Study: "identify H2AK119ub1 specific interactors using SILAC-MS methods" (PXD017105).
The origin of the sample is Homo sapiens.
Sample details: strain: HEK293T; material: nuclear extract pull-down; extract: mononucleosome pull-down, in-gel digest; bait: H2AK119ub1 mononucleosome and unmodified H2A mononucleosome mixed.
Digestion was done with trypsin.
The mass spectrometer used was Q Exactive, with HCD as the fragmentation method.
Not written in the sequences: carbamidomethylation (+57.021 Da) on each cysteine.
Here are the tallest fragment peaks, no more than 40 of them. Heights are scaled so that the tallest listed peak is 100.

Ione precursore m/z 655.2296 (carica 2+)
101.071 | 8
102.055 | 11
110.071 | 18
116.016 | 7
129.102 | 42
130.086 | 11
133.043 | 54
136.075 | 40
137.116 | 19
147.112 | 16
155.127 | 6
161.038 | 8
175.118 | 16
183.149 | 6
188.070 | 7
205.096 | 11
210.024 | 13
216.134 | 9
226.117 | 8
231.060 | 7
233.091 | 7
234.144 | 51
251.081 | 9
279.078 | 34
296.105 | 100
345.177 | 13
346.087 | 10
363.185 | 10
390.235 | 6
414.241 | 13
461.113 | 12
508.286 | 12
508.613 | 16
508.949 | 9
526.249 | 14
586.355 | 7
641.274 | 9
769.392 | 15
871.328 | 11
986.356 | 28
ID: CYDDDDYESK, 0.99
Modified residues: only the fixed ones
Chemical formula: C53H72N12O25S
Error: -0.4 ppm
Explained intensity: 64%
Species: Homo sapiens
Precursor neutral mass: 1308.445 Da
Order not shown by the fragments: C1-Y2
Assignments:
101.071 | 8 "?"
102.055 | 11 "immonium E"
110.071 | 18 "?"
116.016 | 7 "?"
129.102 | 42 "y1-H2O"
130.086 | 11 "y1-NH3"
133.043 | 54 "a1"
136.075 | 40 "immonium Y"
137.116 | 19 "?"
147.112 | 16 "y1"
155.127 | 6 "?"
161.038 | 8 "?"
175.118 | 16 "?"
183.149 | 6 "?"
188.070 | 7 "?"
205.096 | 11 "?"
210.024 | 13 "?"
216.134 | 9 "y2-H2O"
226.117 | 8 "?"
231.060 | 7 "int DD"
233.091 | 7 "?"
234.144 | 51 "y2"
251.081 | 9 "?"
279.078 | 34 "?"
296.105 | 100 "a2"
345.177 | 13 "y3-H2O"
346.087 | 10 "int DDD"
363.185 | 10 "y3"
390.235 | 6 "?"
414.241 | 13 "?"
461.113 | 12 "int DDDD"
508.286 | 12 "?"
508.613 | 16 "?"
508.949 | 9 "?"
526.249 | 14 "y4"
586.355 | 7 "?"
641.274 | 9 "y5"
769.392 | 15 "?"
871.328 | 11 "y7"
986.356 | 28 "y8"